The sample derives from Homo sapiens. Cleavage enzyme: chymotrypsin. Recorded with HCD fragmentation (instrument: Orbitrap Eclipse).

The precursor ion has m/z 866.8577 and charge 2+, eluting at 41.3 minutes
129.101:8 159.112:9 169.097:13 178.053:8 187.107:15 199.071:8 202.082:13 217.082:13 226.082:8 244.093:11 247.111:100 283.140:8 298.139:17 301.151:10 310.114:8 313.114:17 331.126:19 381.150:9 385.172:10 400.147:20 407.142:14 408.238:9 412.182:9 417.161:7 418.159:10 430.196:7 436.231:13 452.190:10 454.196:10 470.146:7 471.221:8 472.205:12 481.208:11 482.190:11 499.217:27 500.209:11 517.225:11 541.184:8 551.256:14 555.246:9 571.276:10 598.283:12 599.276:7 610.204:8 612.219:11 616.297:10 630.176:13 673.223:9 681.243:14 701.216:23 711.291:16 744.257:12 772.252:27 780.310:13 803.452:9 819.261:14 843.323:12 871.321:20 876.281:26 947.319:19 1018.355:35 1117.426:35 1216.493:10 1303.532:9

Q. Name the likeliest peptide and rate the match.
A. VSENSVVAAGHDC[Carbamidomethyl]C[Carbamidomethyl]PM
Match confidence: 0.99

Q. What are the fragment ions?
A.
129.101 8 unassigned
159.112 9 a2+
169.097 13 b2-H2O+
178.053 8 unassigned
187.107 15 b2+
199.071 8 SE-H2O internal
202.082 13 NS internal
217.082 13 SE internal
226.082 8 EN-H2O internal
244.093 11 EN internal
247.111 100 y2+
283.140 8 NSV-H2O internal
298.139 17 b3-H2O+
301.151 10 NSV internal
310.114 8 GHD internal
313.114 17 SEN-H2O internal
331.126 19 SEN internal
381.150 9 AGHD internal
385.172 10 unassigned
400.147 20 unassigned
407.142 14 y3+
408.238 9 unassigned
412.182 9 b4-H2O+
417.161 7 unassigned
418.159 10 SENS internal
430.196 7 b4+
436.231 13 unassigned
452.190 10 unassigned
454.196 10 unassigned
470.146 7 GHDC[Carbamidomethyl] internal
471.221 8 unassigned
472.205 12 unassigned
481.208 11 unassigned
482.190 11 unassigned
499.217 27 b5-H2O+
500.209 11 unassigned
517.225 11 b5+
541.184 8 unassigned
551.256 14 unassigned
555.246 9 unassigned
571.276 10 unassigned
598.283 12 b6-H2O+
599.276 7 unassigned
610.204 8 unassigned
612.219 11 unassigned
616.297 10 b6+
630.176 13 unassigned
673.223 9 unassigned
681.243 14 unassigned
701.216 23 unassigned
711.291 16 unassigned
744.257 12 unassigned
772.252 27 unassigned
780.310 13 unassigned
803.452 9 unassigned
819.261 14 y6+
843.323 12 unassigned
871.321 20 unassigned
876.281 26 y7+
947.319 19 y8+
1018.355 35 y9+
1117.426 35 y10+
1216.493 10 y11+
1303.532 9 y12+